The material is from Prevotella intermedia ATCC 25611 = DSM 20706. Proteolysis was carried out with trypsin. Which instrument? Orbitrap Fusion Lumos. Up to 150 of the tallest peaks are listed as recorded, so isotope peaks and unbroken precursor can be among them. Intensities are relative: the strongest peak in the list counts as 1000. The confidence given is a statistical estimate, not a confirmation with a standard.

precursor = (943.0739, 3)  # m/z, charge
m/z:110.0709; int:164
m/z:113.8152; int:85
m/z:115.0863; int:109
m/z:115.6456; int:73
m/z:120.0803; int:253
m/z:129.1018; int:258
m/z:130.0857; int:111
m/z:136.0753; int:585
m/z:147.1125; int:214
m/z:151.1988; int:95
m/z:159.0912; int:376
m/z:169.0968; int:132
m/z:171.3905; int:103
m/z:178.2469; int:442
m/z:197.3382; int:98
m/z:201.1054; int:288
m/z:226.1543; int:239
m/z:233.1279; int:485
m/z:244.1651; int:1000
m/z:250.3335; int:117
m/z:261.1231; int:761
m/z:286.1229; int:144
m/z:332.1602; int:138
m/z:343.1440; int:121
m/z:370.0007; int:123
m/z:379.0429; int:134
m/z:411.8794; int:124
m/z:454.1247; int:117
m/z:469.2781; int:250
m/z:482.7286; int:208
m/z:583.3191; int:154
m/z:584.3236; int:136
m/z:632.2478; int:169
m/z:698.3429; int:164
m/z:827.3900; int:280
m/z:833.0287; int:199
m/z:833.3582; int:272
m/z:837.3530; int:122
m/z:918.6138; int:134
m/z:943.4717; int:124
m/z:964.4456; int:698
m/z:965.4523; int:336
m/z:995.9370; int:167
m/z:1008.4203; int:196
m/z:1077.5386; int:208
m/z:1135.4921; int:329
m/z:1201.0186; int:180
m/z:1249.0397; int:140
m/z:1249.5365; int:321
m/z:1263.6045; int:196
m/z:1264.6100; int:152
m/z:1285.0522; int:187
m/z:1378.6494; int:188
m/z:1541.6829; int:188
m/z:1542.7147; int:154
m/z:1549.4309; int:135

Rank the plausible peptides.
YPAPMGGYGNMFYDWLHEDNPQPK (good, 90%)

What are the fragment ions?
110.0709	Imm-H
120.0803	Imm-F
129.1018	y1-H2O
130.0857	y1-NH3
136.0753	Imm-Y
147.1125	y1
159.0912	Imm-W
169.0968	internal PA
226.1543	y2-H2O
233.1279	a2
244.1651	y2
261.1231	b2
286.1229	internal PMG
332.1602	b3
343.1440	internal PMGG
469.2781	y4
482.7286	y8²⁺
583.3191	y5
698.3429	y6
827.3900	y7
837.3530	b8
964.4456	y8
965.4523	y8 isotope
995.9370	y16²⁺
1008.4203	b10
1077.5386	y9
1263.6045	y10
1264.6100	y10 isotope
1378.6494	y11
1541.6829	y12

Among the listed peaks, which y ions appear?
y1, y2, y4, y5, y6, y7, y8, y9, y10, y11, y12 and y16.

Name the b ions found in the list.
b2, b3, b8 and b10.

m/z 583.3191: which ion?
The peak at m/z 583.3191 is y5: the last 5 residues (NPQPK), charge 1+.

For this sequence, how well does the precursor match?
Theoretical m/z = 943.0808, thus error = -7.3 ppm.